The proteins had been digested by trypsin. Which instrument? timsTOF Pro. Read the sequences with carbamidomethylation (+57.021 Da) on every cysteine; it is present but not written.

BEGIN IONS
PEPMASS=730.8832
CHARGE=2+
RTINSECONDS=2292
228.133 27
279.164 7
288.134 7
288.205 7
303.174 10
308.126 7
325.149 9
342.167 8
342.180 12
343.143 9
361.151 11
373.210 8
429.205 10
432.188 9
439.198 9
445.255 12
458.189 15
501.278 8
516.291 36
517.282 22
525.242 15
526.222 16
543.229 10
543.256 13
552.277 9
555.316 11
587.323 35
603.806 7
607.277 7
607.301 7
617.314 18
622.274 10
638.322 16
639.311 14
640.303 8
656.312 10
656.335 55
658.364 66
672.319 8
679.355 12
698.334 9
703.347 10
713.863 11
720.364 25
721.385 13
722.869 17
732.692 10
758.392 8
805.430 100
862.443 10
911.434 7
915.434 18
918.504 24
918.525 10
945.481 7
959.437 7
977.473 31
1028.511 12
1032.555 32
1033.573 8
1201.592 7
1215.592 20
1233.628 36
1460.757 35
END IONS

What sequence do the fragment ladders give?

The uncharged mass of the precursor at m/z 730.8832 (2+) is 1459.752 Da.

Stepping through the y ions from the C-terminus, beginning from water plus a proton (19.018):
y(n) 303.174: +284.156 = a gap that fits Q + R (order open)
y(n) 445.255: +142.081 = maybe A + A
y(n) 516.291: +71.036 = A
y(n) 587.323: +71.032 = A
y(n) 658.364: +71.041 = A
y(n) 805.430: +147.066 = F
y(n) 918.525: +113.095 = L/I
y(n) 1032.555: +114.030 = N
y(n) 1233.628: +201.073 = a gap that fits N + S (order open)
What is left from the last y ion to MH+: 227.13 = a gap that fits A + R, or L/I + N, or Q + V (order open)

Beginning at a proton (1.007), read the b ions from the N-terminus:
b2 228.133: +227.126 = a gap that fits A + R, or L/I + N, or Q + V (order open)
b3 342.180: +114.047 = N
b4 429.205: +87.025 = S
b5 543.256: +114.051 = N
b6 656.335: +113.079 = L/I
b(n) 945.481: +289.146 = residues not identified by this step

Sequence with mass gaps: (227.126 Da)NSNLFAAA(142.081 Da)(284.156 Da). Read L as L or I.

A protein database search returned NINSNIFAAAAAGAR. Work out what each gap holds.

The gap of 227.126 is NI, calculated 227.127.
The gap of 142.081 is AA, calculated 142.074.
The gap of 284.156 is GAR, calculated 284.160.
Total: 1459.753 Da calculated, 1459.752 Da from the precursor.

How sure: 99%
Ions assigned: 228.133 = b2; 303.174 = y3; 325.149 = b3-NH3; 342.180 = b3; 429.205 = b4; 445.255 = y5; 516.291 = y6; 525.242 = b5-H2O; 526.222 = b5-NH3; 543.256 = b5; 587.323 = y7; 617.314 = y13^2+; 638.322 = b6-H2O; 639.311 = b6-NH3; 656.335 = b6; 658.364 = y8; 805.430 = y9; 918.525 = y10; 945.481 = b9; 1032.555 = y11; 1215.592 = b13; 1233.628 = y13; 1460.757 = parent